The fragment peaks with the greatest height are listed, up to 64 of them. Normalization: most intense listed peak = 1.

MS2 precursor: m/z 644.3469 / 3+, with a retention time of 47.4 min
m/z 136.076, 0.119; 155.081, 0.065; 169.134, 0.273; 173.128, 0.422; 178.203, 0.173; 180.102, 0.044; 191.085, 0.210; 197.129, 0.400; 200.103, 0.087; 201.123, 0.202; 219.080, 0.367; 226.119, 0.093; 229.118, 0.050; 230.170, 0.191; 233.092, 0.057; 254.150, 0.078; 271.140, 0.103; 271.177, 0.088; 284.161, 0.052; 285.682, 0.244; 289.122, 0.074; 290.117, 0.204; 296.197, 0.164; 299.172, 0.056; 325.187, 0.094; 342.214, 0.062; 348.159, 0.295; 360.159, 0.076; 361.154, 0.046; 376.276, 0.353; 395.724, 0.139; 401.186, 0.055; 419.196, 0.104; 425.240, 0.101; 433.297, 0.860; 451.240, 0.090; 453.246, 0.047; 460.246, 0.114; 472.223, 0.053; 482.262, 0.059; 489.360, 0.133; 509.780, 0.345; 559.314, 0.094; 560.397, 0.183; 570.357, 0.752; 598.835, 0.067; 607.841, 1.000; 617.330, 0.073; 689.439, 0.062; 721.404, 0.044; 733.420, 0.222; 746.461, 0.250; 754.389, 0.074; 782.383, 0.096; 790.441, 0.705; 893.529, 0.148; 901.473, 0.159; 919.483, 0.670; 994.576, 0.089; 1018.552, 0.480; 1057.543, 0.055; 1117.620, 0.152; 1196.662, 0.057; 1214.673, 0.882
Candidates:
  SIM(ox)AAAGVPVVEGYHGK(tmt), 0.99
Mods: oxidation on M3 and a TMT 6/10/11-plex tag on K17; Theoretical neutral mass: 1930.0185 Da; Mass error: +0.2 ppm; Bonds covered: 13 of 16; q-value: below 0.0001; From protein: Methylcrotonoyl-CoA carboxylase subunit alpha, mitochondrial (Mccc1, Q99MR8); Location: 164-180; Neutral mass: 1930.019 Da; Stretches of unproven order: S1-I2, A6-V8
Fragment annotation: 376.276 -> y1; 433.297 -> y2; 570.357 -> y3; 285.682 -> y3 2+; 733.420 -> y4; 790.441 -> y5; 395.724 -> y5 2+; 919.483 -> y6; 460.246 -> y6 2+; 1018.552 -> y7; 509.780 -> y7 2+; 1117.620 -> y8; 559.314 -> y8 2+; 1214.673 -> y9; 607.841 -> y9 2+; 721.404 -> y12 2+; 201.123 -> b2; 348.159 -> b3; 419.196 -> b4; 901.473 -> y6-H2O; 451.240 -> y6-H2O 2+; 1196.662 -> y9-H2O; 598.835 -> y9-H2O 2+; 284.161 -> b3-CH4SO; 401.186 -> b4-H2O; 472.223 -> b5-H2O; 173.128 -> a2; 169.134 -> int VP-CO; 191.085 -> int M(ox)A-CO; 197.129 -> int VP; 200.103 -> int AAG; 219.080 -> int M(ox)A; 229.118 -> int VE; 254.150 -> int GVP; 271.140 -> int AAAG; 290.117 -> int M(ox)AA; 296.197 -> int VPV; 299.172 -> int AAGV; 325.187 -> int AGVP; 361.154 -> int M(ox)AAA; 425.240 -> int PVVE; 482.262 -> int PVVEG; 136.076 -> Imm-Y; 230.170 -> intact tag

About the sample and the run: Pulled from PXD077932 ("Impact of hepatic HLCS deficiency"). The sample comes from Mus musculus. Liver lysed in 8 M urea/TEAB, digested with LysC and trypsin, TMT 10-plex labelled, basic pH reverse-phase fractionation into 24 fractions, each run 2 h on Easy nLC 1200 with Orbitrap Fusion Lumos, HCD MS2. The sample: run type: fraction series; material: liver; genotype: Hlcs floxed; time: 24 h fasted; tmt mix: eGFP-injected control and iCre-injected Hlcs liver knockout; fraction: 17. Digestion: trypsin. The fragmentation method was HCD, and the measurements were made on Orbitrap Fusion Lumos.